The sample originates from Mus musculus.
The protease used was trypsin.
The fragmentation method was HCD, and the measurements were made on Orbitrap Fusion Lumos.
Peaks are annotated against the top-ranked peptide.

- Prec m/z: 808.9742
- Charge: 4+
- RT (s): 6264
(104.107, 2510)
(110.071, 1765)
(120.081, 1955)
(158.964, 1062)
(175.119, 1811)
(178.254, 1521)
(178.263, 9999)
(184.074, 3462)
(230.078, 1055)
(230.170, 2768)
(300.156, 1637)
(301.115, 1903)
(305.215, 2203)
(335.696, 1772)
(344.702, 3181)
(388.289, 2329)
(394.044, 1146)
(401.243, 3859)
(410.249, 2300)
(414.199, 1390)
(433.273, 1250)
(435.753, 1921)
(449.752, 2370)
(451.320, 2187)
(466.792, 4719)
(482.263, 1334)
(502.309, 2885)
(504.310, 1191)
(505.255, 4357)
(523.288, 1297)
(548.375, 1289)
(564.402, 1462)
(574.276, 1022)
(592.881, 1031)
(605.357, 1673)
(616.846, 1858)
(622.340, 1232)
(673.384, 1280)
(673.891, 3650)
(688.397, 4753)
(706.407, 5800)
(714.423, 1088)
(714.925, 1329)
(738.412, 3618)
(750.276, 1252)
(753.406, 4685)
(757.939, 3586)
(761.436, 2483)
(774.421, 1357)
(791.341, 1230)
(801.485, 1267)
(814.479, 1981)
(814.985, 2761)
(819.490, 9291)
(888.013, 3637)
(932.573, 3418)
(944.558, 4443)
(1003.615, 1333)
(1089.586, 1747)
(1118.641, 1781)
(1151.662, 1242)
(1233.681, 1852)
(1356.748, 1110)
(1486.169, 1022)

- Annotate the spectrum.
  y5^2 (592.881) | y7^2 (714.423) | y8^2 (757.939) | y9^2 (814.479) | y10^2 (888.013) | y11^2 (944.558) | b1 (433.273) | b2 (504.310) | b3 (605.357) | b4 (706.407) | b5 (819.490) | b6 (932.573) | b7 (1003.615) | b8 (1118.641) | b4-H2O (688.397) | b5-H2O (801.485) | internal IAD (300.156) | internal ADN (301.115) | internal IADN (414.199) | F immonium (120.081) | whole tag (305.215) | y7^2 isotope (714.925) | y9^2 isotope (814.985)

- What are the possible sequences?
  [TMTpro]-QATTIIADNIIFLSDQTK[TMTpro]EK[TMTpro]A
Reliability: near certain
Could also be: none

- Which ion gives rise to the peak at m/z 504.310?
  m/z 504.310 represents b2, namely the first 2 residues (QA), charge 1+.